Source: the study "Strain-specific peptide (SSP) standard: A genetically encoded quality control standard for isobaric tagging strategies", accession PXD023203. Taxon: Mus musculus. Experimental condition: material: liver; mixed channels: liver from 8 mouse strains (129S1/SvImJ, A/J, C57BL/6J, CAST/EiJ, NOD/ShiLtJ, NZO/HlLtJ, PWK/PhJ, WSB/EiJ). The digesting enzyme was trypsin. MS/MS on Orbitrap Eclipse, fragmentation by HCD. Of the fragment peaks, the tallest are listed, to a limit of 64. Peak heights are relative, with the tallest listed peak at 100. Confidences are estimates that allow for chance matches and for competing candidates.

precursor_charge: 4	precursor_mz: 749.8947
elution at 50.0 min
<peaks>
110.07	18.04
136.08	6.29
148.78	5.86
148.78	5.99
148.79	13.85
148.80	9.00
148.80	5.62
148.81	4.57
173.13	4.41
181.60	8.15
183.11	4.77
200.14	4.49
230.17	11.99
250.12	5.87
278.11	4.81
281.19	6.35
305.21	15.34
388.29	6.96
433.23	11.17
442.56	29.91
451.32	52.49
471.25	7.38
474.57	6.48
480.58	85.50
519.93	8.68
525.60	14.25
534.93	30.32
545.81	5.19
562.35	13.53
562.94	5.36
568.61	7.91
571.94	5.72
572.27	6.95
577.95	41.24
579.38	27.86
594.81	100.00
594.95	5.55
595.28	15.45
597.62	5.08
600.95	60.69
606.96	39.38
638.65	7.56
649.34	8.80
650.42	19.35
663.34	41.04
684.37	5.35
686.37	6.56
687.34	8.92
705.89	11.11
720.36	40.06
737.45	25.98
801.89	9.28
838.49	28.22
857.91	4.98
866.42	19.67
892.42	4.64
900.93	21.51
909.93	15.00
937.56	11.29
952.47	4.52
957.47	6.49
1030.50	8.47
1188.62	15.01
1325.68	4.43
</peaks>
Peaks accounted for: 110.07 -> immonium H; 136.08 -> immonium Y; 250.12 -> internal NY-CO; 278.11 -> internal NY; 305.21 -> intact tag; 442.56 -> b9(3+); 451.32 -> y1; 480.58 -> b10(3+); 534.93 -> b11(3+); 562.35 -> y2-NH3; 577.95 -> b12(3+); 579.38 -> y2; 594.81 -> b8(2+); 606.96 -> b13(3+); 650.42 -> y3; 663.34 -> b9(2+); 687.34 -> b15(3+); 720.36 -> b10(2+); 737.45 -> y4; 801.89 -> b11(2+); 838.49 -> y5; 857.91 -> b12-NH3(2+); 866.42 -> b12(2+); 900.93 -> b13-H2O(2+); 909.93 -> b13(2+); 937.56 -> y6; 957.47 -> b14-H2O(2+); 1030.50 -> b15(2+); 1188.62 -> b8; 1325.68 -> b9
Ranked matches:
1) (+304.21)-RAPEEVSDHNYESIQVTSAQK(+304.21) | 99%
PTMs: a TMTpro tag on the N-terminus and a TMTpro tag on K21 | Monoisotopic mass: 2995.5496 Da | Matched intensity: 71% | Bonds covered: 12 of 20 | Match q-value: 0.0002 | Protein match: Delta(3,5)-Delta(2,4)-dienoyl-CoA isomerase, mitochondrial (Ech1, O35459) | Protein positions: 44-64 | Observed mass: 2995.550 Da | Stretches of unproven order: R1-D8, I14-Q15